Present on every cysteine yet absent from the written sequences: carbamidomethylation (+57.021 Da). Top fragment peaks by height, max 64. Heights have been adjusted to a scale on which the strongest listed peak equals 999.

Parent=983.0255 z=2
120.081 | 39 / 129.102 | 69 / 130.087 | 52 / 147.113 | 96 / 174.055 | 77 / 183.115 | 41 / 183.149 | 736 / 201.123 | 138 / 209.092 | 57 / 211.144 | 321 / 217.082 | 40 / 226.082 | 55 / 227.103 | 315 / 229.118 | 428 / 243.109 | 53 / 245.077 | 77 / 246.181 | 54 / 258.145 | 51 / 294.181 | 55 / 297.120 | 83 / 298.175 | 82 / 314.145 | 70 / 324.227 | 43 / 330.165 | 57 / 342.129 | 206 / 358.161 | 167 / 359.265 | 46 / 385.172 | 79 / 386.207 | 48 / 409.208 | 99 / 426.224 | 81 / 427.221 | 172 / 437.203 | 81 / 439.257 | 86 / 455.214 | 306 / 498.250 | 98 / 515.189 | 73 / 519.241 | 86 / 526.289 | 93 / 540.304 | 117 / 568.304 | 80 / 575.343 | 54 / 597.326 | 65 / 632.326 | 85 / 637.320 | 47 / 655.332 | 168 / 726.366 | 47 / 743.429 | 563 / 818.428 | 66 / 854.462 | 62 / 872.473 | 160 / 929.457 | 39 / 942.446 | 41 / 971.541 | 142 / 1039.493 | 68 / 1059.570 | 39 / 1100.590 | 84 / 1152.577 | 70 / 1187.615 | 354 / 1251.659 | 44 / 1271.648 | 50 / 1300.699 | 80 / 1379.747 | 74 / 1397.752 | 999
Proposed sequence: LDEPIPLSEVEPASEIVK
ID confidence: confident, 99%
Next best: n/a
Modifications: none
Elemental formula: C88H145N19O31
Explained intensity: 78%
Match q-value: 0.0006
Precursor neutral mass: 1964.036 Da
Order not shown by the fragments: L1-D2, P12-A13, S14-E15
Explained peaks: y1-H2O = 129.10 | y1-NH3 = 130.09 | y1 = 147.11 | int. PI-CO = 183.15 | a2 = 201.12 | int. EP-H2O = 209.09 | int. PI = 211.14 | int. SE = 217.08 | int. EP = 227.10 | b2 = 229.12 | int. DE = 245.08 | y2 = 246.18 | int. PLS = 298.18 | int. IPL = 324.23 | a3 = 330.17 | int. DEP = 342.13 | b3 = 358.16 | y3 = 359.27 | int. EPAS = 385.17 | a4 = 427.22 | b4-H2O = 437.20 | b4 = 455.21 | int. PLSEV = 526.29 | y5 = 575.34 | int. PASEIV = 597.33 | int. PLSEVE = 655.33 | y7 = 743.43 | y8-H2O = 854.46 | y8 = 872.47 | y9 = 971.54 | y10 = 1100.59 | y11 = 1187.62 | y12 = 1300.70 | y13-H2O = 1379.75 | y13 = 1397.75

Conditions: Species listed for the study: Spodoptera frugiperda and Trichoplusia ni. Sample details: strain: Sf21; material: cells; extract: tryptic peptides, high pH reversed-phase prefractionated; method: MaxQuant Andromeda peak list, HCD FTMS. Cleaved with trypsin. Fragment peaks have been charge-reduced to 1+ wherever their charge could be determined.